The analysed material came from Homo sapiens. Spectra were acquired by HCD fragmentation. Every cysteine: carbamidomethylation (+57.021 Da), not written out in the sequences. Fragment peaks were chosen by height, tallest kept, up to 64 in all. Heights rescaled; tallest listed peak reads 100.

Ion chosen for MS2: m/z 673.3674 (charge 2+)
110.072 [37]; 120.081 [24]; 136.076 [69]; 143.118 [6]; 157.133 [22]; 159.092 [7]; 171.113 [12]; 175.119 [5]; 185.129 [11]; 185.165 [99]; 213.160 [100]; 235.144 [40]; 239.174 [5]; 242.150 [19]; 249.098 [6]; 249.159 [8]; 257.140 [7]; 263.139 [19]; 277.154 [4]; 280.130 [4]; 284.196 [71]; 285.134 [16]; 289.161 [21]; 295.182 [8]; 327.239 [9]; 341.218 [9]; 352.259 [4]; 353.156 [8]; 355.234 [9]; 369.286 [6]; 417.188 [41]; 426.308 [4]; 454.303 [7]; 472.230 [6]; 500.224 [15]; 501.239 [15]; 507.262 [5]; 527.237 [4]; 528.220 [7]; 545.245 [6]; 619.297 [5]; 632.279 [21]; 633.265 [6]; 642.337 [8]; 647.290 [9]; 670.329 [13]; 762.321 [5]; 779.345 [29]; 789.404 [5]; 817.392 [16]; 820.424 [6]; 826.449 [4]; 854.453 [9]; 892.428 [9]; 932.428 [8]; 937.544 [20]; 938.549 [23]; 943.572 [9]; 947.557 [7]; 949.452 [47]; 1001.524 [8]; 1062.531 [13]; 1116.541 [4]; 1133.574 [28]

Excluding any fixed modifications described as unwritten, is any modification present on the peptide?
No, none.

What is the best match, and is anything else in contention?
LVALGLFSQHFN (99%)

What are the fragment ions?
m/z 110.072: Imm-H
m/z 120.081: Imm-F
m/z 143.118: int(VA-28)
m/z 157.133: int(AL-28)
m/z 171.113: int(VA)
m/z 185.129: int(AL)
m/z 185.165: a2
m/z 213.160: b2
m/z 242.150: int(ALG)
m/z 257.140: int(HF-28)
m/z 280.130: y2
m/z 284.196: b3
m/z 285.134: int(HF)
m/z 341.218: int(VALG)
m/z 353.156: int(SQH)
m/z 355.234: int(ALGL)
m/z 417.188: y3
m/z 426.308: a5
m/z 454.303: b5
m/z 500.224: int(FSQH)
m/z 527.237: y4-18
m/z 528.220: y4-17
m/z 545.245: y4
m/z 632.279: y5
m/z 762.321: y6-17
m/z 779.345: y6
m/z 892.428: y7
m/z 932.428: y8-17
m/z 949.452: y8
m/z 1062.531: y9
m/z 1116.541: y10-17
m/z 1133.574: y10